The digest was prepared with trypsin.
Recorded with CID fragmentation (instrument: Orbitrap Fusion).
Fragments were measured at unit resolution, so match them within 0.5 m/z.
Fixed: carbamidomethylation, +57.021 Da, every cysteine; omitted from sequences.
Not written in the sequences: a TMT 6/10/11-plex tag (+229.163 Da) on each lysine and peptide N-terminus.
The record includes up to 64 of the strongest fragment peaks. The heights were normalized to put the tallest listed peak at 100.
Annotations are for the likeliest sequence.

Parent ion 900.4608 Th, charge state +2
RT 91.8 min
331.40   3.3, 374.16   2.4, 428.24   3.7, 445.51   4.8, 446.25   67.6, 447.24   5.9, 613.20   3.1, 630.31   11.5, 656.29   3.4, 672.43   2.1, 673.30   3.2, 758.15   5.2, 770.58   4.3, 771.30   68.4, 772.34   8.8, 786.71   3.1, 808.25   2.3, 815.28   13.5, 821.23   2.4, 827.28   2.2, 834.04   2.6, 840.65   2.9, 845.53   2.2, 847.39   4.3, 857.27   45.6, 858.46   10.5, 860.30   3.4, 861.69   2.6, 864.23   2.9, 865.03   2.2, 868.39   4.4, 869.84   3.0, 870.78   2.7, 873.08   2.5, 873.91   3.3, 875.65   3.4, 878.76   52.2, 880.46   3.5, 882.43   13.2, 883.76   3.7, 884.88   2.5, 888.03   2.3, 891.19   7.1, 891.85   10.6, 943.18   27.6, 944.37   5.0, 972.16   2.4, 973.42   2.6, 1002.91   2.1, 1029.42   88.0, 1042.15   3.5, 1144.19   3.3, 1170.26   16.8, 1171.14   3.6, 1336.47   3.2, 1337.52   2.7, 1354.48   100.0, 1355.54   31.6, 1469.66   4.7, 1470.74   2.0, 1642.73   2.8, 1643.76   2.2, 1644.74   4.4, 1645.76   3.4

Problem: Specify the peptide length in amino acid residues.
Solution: Peptide length = 14 residues.

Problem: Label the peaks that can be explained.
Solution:
b2-H2O	428.24
b2	446.25
b2+i	447.24
y5-NH3	613.20
y5	630.31
b4	656.29
y6	758.15
b5	771.30
b5+i	772.34
y7	857.27
y7+i	858.46
b7	943.18
b7+i	944.37
y9	1029.42
b9	1170.26
b9+i	1171.14
y12-H2O	1336.47
y12	1354.48
y12+i	1355.54
y13	1469.66
y13+i	1470.74

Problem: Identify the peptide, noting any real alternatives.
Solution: TDPLDGDVQPATWR
How sure: 0.99

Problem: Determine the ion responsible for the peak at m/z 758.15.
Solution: Identity of m/z 758.15: y6 - the last 6 residues (QPATWR), charge 1+.

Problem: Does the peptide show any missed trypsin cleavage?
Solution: No missed cleavages.

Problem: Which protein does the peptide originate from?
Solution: Heparan-alpha-glucosaminide N-acetyltransferase (HGSNAT, Q68CP4), residues 247 to 260.

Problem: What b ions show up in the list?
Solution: b2, b4, b5, b7 and b9.